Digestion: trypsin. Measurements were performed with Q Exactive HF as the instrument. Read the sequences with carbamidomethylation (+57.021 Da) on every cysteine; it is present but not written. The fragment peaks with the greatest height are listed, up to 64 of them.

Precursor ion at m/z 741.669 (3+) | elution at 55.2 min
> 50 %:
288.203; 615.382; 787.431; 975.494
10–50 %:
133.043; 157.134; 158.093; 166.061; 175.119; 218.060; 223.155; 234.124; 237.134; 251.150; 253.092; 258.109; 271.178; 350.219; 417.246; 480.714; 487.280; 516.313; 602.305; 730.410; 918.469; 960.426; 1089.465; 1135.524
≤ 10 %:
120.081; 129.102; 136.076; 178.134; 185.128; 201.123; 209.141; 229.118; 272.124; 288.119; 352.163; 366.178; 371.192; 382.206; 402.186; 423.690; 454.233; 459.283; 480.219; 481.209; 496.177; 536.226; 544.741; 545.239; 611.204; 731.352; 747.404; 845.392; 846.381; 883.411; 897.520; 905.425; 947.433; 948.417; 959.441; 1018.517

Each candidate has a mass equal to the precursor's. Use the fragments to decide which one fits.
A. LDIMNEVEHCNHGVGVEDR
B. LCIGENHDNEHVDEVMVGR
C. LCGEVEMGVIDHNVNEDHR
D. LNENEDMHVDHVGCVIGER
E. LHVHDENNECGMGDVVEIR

E. The b and y ions that match come to 2 for A, 1 for B, 2 for C, 2 for D and 20 for E.

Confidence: confident
Interpreted peaks: 133.043 (Imm-C(cam)); 158.093 (y1-NH3); 175.119 (y1); 201.123 (internal VE-CO); 209.141 (internal HV-CO); 218.060 (internal CG); 223.155 (a2); 229.118 (internal VE); 237.134 (internal HV); 251.150 (b2); 253.092 (internal HD); 271.178 (y2-NH3); 272.124 (internal GDV); 288.203 (y2); 350.219 (b3); 352.163 (internal VHD); 366.178 (b6++); 371.192 (internal GDVV); 417.246 (y3); 459.283 (a4); 480.219 (b8++); 487.280 (b4); 496.177 (internal HDEN); 516.313 (y4); 536.226 (b9-NH3++); 544.741 (b9++); 602.305 (b5); 615.382 (y5); 730.410 (y6); 731.352 (b6); 787.431 (y7); 845.392 (b7); 918.469 (y8); 959.441 (b8); 975.494 (y9); 1135.524 (y10)